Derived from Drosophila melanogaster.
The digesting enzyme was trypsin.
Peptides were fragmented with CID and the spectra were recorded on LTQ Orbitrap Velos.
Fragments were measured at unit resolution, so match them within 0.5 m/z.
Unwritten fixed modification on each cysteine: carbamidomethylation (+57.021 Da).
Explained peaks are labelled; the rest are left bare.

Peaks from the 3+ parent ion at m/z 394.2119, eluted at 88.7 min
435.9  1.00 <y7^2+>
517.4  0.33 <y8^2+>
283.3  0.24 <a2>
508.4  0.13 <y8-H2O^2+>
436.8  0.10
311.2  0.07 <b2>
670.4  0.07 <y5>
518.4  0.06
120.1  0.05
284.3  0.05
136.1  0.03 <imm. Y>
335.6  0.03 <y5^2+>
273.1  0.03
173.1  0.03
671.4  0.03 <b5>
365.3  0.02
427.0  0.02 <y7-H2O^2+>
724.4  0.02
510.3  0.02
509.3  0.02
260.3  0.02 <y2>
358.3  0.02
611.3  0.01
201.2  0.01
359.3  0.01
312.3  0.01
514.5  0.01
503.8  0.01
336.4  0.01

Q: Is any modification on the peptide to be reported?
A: None to report.

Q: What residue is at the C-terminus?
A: Lysine, written K.

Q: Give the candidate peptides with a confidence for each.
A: FYSLCHLLK (0.99)

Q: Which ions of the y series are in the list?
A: y2, y5, y7 and y8.

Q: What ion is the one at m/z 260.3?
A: The ion observed at m/z 260.3 is y2. It represents the last 2 residues (LK), charge 1+.

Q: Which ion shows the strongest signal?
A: The peak at m/z 435.9 is the ion y7^2+, which here means the last 7 residues (SLCHLLK), charge 2+.

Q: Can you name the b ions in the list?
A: b2 and b5.